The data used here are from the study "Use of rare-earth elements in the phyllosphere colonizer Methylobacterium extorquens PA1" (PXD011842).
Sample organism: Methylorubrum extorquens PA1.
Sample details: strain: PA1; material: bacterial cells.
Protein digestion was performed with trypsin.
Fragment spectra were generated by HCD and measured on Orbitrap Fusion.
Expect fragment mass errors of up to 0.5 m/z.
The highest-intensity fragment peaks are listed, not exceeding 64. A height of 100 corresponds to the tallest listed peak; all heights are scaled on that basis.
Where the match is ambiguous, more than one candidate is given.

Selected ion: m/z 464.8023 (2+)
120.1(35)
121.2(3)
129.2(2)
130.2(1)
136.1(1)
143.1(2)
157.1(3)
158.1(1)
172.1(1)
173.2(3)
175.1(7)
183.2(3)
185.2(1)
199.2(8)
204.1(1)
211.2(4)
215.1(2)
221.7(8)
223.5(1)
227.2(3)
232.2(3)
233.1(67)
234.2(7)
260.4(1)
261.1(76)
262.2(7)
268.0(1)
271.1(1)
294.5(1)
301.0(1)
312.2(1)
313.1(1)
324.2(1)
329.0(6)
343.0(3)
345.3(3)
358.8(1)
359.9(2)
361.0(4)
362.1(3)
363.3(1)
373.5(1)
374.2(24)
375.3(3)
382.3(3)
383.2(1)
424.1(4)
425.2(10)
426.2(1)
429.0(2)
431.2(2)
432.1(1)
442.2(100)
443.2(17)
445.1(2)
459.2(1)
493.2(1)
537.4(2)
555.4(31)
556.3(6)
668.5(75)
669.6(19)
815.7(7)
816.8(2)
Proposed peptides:
  LFLIPLGR | 99%
Mods: none; Formula: C46H77N11O9; Mass error: -0.6 ppm; Share of listed intensity explained: 83%; Neutral mass: 927.590 Da; Stretches of unproven order: none
Fragment assignments: 175.1 y1, 232.2 y2, 345.3 y3, 442.2 y4, 221.7 y4 2+, 555.4 y5, 668.5 y6, 815.7 y7, 261.1 b2, 374.2 b3, 157.1 y1-H2O, 425.2 y4-NH3, 233.1 a2, 120.1 imm. F, 375.3 b3 isotope, 426.2 y4-NH3 isotope, 443.2 y4 isotope, 556.3 y5 isotope, 669.6 y6 isotope, 816.8 y7 isotope